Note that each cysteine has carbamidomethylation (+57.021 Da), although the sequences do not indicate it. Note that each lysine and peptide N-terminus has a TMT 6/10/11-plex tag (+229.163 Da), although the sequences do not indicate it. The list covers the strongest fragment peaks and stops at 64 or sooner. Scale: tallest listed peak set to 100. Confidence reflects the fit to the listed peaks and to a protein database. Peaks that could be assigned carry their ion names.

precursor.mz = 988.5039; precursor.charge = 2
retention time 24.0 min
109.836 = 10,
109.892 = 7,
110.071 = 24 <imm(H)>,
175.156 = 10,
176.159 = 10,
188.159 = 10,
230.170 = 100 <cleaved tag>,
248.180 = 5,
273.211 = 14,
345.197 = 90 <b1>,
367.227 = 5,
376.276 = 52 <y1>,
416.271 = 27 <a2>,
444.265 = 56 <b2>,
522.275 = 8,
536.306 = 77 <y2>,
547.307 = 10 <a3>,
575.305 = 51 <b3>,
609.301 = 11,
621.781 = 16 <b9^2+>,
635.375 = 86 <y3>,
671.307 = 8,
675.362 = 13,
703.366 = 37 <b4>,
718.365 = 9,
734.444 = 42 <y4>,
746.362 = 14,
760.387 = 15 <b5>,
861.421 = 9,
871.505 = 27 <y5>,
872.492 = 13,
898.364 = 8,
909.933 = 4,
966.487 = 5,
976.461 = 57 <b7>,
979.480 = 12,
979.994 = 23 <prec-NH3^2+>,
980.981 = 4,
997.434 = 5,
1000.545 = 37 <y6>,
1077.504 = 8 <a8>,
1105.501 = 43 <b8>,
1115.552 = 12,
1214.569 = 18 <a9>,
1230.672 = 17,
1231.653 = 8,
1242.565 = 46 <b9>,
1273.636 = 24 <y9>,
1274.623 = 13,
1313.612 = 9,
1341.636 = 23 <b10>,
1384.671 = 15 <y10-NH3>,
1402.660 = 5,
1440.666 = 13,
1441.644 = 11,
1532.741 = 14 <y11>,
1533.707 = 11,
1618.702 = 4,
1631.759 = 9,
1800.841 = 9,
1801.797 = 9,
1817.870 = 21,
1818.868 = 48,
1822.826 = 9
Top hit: DVMQGTDEHVVCK
Assignment confidence: almost certain, 99%
Chemical formula: C77[13C]8H140N20[15N]2O27S2 | Precursor mass error: +1.2 ppm | Intensity explained: 72% | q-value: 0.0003 | Protein match: Immunoglobulin heavy constant mu (IGHM, P01871) | Residues: 77-89 | Measured neutral mass: 1974.993 Da | Stretches of unproven order: T6-D7

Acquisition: The material is from Homo sapiens. The digestion used trypsin. Acquisition details: instrument Q Exactive, fragmentation HCD.